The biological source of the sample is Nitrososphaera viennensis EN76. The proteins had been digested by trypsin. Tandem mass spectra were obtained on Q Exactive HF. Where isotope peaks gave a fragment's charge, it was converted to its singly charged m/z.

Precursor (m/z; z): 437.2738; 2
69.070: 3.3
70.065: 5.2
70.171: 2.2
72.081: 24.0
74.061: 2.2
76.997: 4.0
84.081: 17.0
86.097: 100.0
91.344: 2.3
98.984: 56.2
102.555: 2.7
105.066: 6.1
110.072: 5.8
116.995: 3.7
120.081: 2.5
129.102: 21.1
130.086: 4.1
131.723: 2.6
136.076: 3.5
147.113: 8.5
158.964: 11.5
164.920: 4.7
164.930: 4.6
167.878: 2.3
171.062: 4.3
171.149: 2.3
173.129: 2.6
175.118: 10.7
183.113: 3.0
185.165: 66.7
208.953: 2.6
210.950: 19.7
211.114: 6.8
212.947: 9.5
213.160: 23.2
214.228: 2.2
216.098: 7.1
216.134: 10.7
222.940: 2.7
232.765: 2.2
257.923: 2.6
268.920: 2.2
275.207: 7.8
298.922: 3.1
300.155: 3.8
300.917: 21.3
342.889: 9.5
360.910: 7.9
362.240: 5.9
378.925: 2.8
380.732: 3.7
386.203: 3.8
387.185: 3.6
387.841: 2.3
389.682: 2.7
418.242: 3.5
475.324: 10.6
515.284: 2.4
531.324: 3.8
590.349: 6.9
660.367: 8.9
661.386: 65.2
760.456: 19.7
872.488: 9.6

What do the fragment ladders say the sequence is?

Neutral precursor mass: 872.533 Da, from m/z 437.2738 at charge 2+.

y series | from C-terminus | start H2O + H+ (19.018):
y1 147.113: +128.095 = K
y2 275.207: +128.094 = K
y3 362.240: +87.033 = S
y4 475.324: +113.084 = L/I
y5 590.349: +115.025 = D
y6 661.386: +71.037 = A
y7 760.456: +99.070 = V
Remaining mass between the last y ion and MH+: 113.08 = L/I

We match the spectrum to IVADLSKK, calculated mass 872.533 Da. The masses do not tell L from I, so that choice is not read from the ladders.

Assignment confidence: 0.99
Peaks accounted for:
72.081 → imm V
84.081 → imm K-NH3
86.097 → imm L/I
129.102 → y1-H2O
130.086 → y1-NH3
147.113 → y1
185.165 → a2
213.160 → b2
216.134 → int(SK)
275.207 → y2
300.155 → int(ADL)
362.240 → y3
380.732 → y7²⁺
387.185 → int(ADLS)
475.324 → y4
590.349 → y5
661.386 → y6
760.456 → y7